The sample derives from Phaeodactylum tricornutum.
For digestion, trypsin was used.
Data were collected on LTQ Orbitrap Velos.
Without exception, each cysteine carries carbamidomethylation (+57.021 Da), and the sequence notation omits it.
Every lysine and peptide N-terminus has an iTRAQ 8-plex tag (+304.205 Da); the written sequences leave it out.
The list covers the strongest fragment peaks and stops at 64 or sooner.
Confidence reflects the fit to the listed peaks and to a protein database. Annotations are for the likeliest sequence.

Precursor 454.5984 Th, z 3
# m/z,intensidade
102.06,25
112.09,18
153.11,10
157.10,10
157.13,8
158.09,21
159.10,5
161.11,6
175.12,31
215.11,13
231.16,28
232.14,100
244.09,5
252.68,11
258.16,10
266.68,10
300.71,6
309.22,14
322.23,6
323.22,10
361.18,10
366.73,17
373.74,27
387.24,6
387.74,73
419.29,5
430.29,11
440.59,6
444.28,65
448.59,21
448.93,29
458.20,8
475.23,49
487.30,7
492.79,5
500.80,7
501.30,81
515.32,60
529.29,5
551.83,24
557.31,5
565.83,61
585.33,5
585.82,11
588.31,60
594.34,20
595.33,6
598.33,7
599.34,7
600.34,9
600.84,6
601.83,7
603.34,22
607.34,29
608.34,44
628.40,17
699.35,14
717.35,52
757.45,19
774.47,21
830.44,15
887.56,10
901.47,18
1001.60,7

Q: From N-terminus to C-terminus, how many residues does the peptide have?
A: A total of 10 residues.

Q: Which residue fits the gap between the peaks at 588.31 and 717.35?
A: They sit 129.04 apart, and that matches glutamate (E) (residue mass 129.04).

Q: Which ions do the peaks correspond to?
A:
| m/z | ion |
|---|---|
| 175.12 | y1 +R |
| 361.18 | y3 +AD |
| 588.31 | y5 +RA |
| 717.35 | y6 +E |
| 830.44 | y7 +I |
| 901.47 | y8 +A |
| 774.47 | b5 |
| 1001.60 | b7 +RA |
| 501.30 | b7^2 |
| 594.34 | b9^2 +AD |
| 158.09 | y1-NH3 |
| 699.35 | y6-H2O |
| 492.79 | b7-NH3^2 |
| 585.33 | b9-H2O^2 |
| 585.82 | b9-NH3^2 |
| 448.59 | p-H2O^3 |
| 448.93 | p-NH3^3 |
| 102.06 | Imm-E |
| 112.09 | Imm-R-NH3 |

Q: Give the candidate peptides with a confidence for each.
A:
1. VGAIERAADR, probability 95%

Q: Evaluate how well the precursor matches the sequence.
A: Error in ppm: +0.3 (calculated m/z 454.5983).

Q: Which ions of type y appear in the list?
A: y1, y3, y5, y6, y7 and y8.

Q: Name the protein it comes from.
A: Uncharacterized protein (PHATR_44034, B5Y552), residues 76 to 85.

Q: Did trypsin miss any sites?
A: After R6; 1 in total.